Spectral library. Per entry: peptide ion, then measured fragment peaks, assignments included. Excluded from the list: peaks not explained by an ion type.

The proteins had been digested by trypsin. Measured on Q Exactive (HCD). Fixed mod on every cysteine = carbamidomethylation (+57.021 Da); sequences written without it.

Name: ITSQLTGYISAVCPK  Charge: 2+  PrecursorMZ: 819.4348
[129.102,117] = y1-H2O
[130.086,52] = y1-NH3
[136.075,91] = immonium Y
[147.112,128] = y1
[187.143,189] = a2
[197.128,183] = b2-H2O
[198.087,52] = internal-SQ-H2O
[201.122,108] = internal-IS
[214.153,63] = internal-QL-CO
[215.138,490] = b2
[216.097,304] = internal-SQ
[226.154,57] = y2-H2O
[242.149,100] = internal-QL
[244.164,265] = y2
[284.159,100] = b3-H2O
[299.136,70] = internal-TSQ-H2O
[317.145,141] = internal-TSQ
[329.180,116] = internal-SQL
[379.197,63] = y7-NH3²⁺
[402.236,56] = a4
[404.194,451] = y3
[412.218,198] = b4-H2O
[430.228,341] = b4
[503.263,119] = y4
[543.314,93] = b5
[574.301,129] = y5
[661.332,401] = y6
[703.359,66] = y13-H2O²⁺
[774.417,359] = y7
[810.417,60] = p-H2O²⁺
[864.443,54] = b8
[937.479,223] = y8
[994.497,726] = y9
[1095.546,1000] = y10
[1208.629,386] = y11
[1423.720,129] = y13
How sure: 99%

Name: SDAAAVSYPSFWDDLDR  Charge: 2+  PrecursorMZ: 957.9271
[136.075,82] = immonium Y
[175.118,180] = y1
[214.118,68] = internal-AAA
[274.102,176] = b3
[290.144,48] = y2
[327.128,61] = b4-H2O
[329.145,65] = internal-DAAA
[345.139,184] = b4
[388.183,51] = a5
[398.164,123] = b5-H2O
[403.230,61] = y3
[416.175,363] = b5
[497.234,51] = b6-H2O
[515.245,139] = b6
[518.254,78] = y4
[633.277,60] = y5
[747.327,48] = b8-H2O
[819.360,68] = y6
[1053.454,58] = y8
[1150.511,1000] = y9
[1313.575,262] = y10
[1400.607,690] = y11
[1499.673,229] = y12
[1570.709,107] = y13
How sure: 99%

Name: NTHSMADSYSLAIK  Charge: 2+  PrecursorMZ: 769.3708
[110.071,403] = immonium H
[129.102,360] = y1-H2O
[130.086,184] = y1-NH3
[136.075,473] = immonium Y
[147.112,370] = y1
[260.195,171] = y2
[331.232,173] = y3
[353.155,349] = b3
[440.186,232] = b4
[538.704,178] = b10-H2O²⁺
[652.812,323] = y12-H2O²⁺
[661.820,1000] = y12²⁺
[712.346,133] = y13²⁺
[760.364,530] = p-H2O²⁺
[760.857,586] = p-NH3²⁺
[896.475,150] = y8
[967.505,283] = y9
[1076.395,149] = b10-H2O
[1098.538,291] = y10
[1185.578,666] = y11
[1278.531,196] = b12
How sure: 99%

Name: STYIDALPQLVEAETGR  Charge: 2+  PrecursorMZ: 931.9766
[136.075,178] = immonium Y
[157.133,48] = internal-AL-CO
[175.118,70] = y1
[185.127,37] = internal-AL
[232.140,25] = y2
[300.153,43] = internal-IDA
[333.188,30] = y3
[334.138,124] = b3-H2O
[352.149,67] = b3
[392.180,29] = internal-YID
[463.218,47] = internal-YIDA
[465.232,31] = b4
[533.264,37] = y5
[550.288,29] = y10²⁺
[562.244,41] = b5-H2O
[580.261,28] = b5
[623.302,32] = a6
[633.283,106] = b6-H2O
[651.293,90] = b6
[662.312,52] = y6
[746.373,36] = b7-H2O
[761.377,57] = y7
[764.380,36] = b7
[874.457,28] = y8
[923.456,26] = p-NH3²⁺
[1099.569,1000] = y10
[1212.653,110] = y11
[1283.689,71] = y12
[1398.720,142] = y13
[1511.795,28] = y14
How sure: 99%